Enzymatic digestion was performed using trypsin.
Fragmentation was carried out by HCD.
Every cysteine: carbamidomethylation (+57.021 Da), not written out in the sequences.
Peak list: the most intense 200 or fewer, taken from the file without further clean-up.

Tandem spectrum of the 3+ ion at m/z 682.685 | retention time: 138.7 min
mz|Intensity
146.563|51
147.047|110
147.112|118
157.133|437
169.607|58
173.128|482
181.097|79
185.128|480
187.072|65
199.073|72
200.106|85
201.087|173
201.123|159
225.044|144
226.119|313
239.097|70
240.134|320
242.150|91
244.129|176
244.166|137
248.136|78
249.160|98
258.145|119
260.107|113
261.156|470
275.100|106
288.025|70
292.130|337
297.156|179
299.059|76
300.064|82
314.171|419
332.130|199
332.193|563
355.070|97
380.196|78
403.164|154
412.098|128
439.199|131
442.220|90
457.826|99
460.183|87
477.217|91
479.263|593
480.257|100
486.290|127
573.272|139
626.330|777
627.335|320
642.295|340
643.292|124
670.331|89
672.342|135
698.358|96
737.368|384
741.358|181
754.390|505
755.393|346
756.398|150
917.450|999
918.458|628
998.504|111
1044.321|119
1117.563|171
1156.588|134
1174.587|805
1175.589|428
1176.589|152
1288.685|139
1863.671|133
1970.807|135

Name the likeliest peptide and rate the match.
IAEMAGVSIGSLYQFFANK (0.99)

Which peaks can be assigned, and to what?
y1	147.11
y2	261.16
y3	332.19
y4	479.26
y4^2+	240.13
y5	626.33
y6	754.39
y7	917.45
y9	1117.56
y10	1174.59
b2	185.13
b3	314.17
b6	573.27
b7	672.34
y2-NH3	244.13
y6-NH3	737.37
y10-H2O	1156.59
b8-H2O	741.36
b11-H2O	998.50
a2	157.13
internal SI-CO	173.13
internal AE	201.09
internal SI	201.12
internal SIG	258.15
internal MAG	260.11
internal YQ	292.13
internal AEM	332.13
internal AEMA	403.16
internal YQF	439.20
y5 iso1	627.34
y6 iso1	755.39
y6 iso2	756.40
y7 iso1	918.46
y10 iso1	1175.59
y10 iso2	1176.59

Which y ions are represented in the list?
y1, y2, y3, y4, y5, y6, y7, y9 and y10.

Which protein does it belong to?
Transcriptional regulator (AZI87_11210, A0A162G6S9, Bdellovibrio bacteriovorus), residues 53 to 71 (other genes whose proteins hold it: 3).